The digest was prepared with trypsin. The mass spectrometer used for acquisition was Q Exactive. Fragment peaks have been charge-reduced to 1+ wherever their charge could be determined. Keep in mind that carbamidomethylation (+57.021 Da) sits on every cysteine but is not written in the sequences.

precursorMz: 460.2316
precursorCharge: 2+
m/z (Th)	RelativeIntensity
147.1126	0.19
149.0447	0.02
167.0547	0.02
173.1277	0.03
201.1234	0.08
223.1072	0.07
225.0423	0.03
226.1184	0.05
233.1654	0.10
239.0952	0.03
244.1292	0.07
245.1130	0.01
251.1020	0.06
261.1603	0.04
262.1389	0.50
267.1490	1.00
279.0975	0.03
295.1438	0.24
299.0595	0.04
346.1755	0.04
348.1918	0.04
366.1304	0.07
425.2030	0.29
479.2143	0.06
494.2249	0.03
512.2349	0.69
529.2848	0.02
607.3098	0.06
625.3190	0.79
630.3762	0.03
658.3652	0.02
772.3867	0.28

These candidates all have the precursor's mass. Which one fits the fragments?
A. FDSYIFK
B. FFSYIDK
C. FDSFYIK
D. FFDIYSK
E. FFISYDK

Choice E, FFISYDK. A count of matched b and y ions gives 2 for A, 5 for B, 2 for C, 4 for D and 7 for E.

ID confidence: 99%
Fragment annotation: {"147.1126": "y1", "173.1277": "internal IS-CO", "201.1234": "internal IS", "223.1072": "internal SY-CO", "233.1654": "internal FI-CO", "244.1292": "y2-H2O", "245.1130": "y2-NH3", "251.1020": "internal SY", "261.1603": "internal FI", "262.1389": "y2", "267.1490": "a2", "279.0975": "internal YD", "295.1438": "b2", "348.1918": "internal FIS", "366.1304": "internal SYD", "425.2030": "y3", "479.2143": "internal ISYD", "494.2249": "y4-H2O", "512.2349": "y4", "607.3098": "y5-H2O", "625.3190": "y5", "772.3867": "y6"}